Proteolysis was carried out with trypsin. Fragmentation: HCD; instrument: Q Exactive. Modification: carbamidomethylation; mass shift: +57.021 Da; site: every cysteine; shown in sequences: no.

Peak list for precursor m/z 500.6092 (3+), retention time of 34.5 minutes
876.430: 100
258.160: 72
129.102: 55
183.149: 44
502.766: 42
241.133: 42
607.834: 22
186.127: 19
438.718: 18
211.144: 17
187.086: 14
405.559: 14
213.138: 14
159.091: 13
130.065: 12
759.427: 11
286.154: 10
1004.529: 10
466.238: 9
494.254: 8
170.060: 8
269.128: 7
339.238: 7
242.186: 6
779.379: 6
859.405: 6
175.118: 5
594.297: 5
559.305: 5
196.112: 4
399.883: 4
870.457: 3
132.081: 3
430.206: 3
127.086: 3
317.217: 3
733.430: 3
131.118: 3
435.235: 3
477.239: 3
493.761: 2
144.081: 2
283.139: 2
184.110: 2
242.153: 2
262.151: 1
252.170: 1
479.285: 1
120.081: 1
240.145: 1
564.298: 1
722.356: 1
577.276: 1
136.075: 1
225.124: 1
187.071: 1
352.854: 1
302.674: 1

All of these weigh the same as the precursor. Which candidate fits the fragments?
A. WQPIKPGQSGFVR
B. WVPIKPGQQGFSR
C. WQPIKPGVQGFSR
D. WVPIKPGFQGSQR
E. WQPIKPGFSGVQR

B
Matches (b and y ions) = 1 for A, 13 for B, 4 for C, 10 for D and 1 for E.

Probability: 99%
Peaks accounted for: 175.118 y1, 262.151 y2, 466.238 y4, 594.297 y5, 722.356 y6, 779.379 y7, 876.430 y8, 438.718 y8 2+, 1004.529 y9, 502.766 y9 2+, 559.305 y10 2+, 607.834 y11 2+, 405.559 y11 3+, 286.154 b2, 577.276 y5-NH3, 859.405 y8-NH3, 430.206 y8-NH3 2+, 493.761 y9-H2O 2+, 494.254 y9-NH3 2+, 258.160 a2, 183.149 internal-PI-CO, 211.144 internal-PI, 242.186 internal-IK, 283.139 internal-PGQ, 339.238 internal-PIK, 120.081 imm(F), 159.091 imm(W)